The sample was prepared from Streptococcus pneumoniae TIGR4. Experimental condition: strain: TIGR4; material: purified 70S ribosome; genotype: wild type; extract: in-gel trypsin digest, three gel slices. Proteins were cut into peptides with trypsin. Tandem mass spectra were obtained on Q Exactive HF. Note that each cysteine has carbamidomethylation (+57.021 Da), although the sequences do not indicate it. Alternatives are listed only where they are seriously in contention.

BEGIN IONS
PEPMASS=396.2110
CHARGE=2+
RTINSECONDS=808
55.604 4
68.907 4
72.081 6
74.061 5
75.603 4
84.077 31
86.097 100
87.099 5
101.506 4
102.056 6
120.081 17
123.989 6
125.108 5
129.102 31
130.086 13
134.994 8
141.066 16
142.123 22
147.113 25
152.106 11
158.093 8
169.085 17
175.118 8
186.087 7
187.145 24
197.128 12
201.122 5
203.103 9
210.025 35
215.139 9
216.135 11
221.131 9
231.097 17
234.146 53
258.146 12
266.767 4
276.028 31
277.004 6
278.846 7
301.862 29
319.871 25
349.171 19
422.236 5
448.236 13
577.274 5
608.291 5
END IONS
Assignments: y1 +K at 147.113 | y2 +S at 234.146 | y3 +D at 349.171 | y4 +V at 448.236 | y5 +E at 577.274 | b2 +LT at 215.139 | y1-H2O at 129.102 | y1-NH3 at 130.086 | y2-H2O at 216.135 | b2-H2O at 197.128 | a2 at 187.145 | internal TE-CO at 203.103 | internal TE at 231.097 | imm V at 72.081 | imm T at 74.061 | imm L/I at 86.097 | imm E at 102.056 | imm L/I 13C at 87.099
Proposed peptide: LTEVDSK [confident]
Modifications: none
Formula: C33H58N8O14
Mass error: +0.3 ppm
Cleavages seen: 5 of 6
From protein: Pneumococcal surface protein A (pspA, A0A0H2UMZ8)
Species: Streptococcus pneumoniae
Precursor neutral mass: 790.407 Da
Order not shown by the fragments: L1-T2